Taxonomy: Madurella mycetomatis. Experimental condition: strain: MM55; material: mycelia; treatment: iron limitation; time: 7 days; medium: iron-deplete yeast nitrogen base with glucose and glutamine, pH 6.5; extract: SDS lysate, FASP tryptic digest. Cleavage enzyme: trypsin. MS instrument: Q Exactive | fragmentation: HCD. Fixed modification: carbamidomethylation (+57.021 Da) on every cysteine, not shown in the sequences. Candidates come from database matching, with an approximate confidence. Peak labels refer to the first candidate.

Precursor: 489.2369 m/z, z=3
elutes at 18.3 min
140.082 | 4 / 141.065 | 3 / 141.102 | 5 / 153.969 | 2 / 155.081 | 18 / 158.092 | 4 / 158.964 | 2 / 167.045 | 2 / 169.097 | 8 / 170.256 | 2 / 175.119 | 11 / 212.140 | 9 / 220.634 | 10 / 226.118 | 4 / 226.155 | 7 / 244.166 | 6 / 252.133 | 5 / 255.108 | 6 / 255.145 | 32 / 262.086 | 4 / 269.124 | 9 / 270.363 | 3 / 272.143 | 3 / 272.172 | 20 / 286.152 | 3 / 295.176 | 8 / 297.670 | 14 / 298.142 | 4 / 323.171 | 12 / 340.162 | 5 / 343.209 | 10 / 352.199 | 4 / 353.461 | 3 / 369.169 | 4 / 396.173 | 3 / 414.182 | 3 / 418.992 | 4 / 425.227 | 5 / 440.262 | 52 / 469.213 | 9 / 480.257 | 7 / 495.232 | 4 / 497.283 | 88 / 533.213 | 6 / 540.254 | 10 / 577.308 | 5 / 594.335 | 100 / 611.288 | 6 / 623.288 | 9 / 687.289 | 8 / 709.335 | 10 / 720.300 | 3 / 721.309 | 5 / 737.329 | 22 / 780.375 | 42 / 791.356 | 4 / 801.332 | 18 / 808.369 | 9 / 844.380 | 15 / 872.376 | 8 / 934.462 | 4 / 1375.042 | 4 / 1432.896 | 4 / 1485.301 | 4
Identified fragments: 175.119 = y1, 272.172 = y2, 343.209 = y3, 440.262 = y4, 220.634 = y4^2, 497.283 = y5, 594.335 = y6, 297.670 = y6^2, 262.086 = b3, 533.213 = b5, 687.289 = b7, 801.332 = b8, 872.376 = b9, 158.092 = y1-17, 255.145 = y2-17, 480.257 = y5-17, 577.308 = y6-17, 469.213 = b5-64, 623.288 = b7-64, 737.329 = b8-64, 808.369 = b9-64, 141.102 = internal AP-28, 155.081 = internal PG, 169.097 = internal AP, 226.118 = internal APG, 252.133 = internal PGP, 269.124 = internal PGN, 323.171 = internal APGP, 340.162 = internal PGNA, 425.227 = internal RPGN
Candidate: GGM(+15.99)DRPGNAPGPAPR (0.99)
Precursor error: -0.2 ppm
Bond coverage: 10 of 14
Source protein: Peptidyl-tRNA hydrolase (MMYC01_202384, A0A175W8Y0)
Position in protein: 244-258
Neutral mass: 1464.689 Da
Cleavage: one end was not made by the enzyme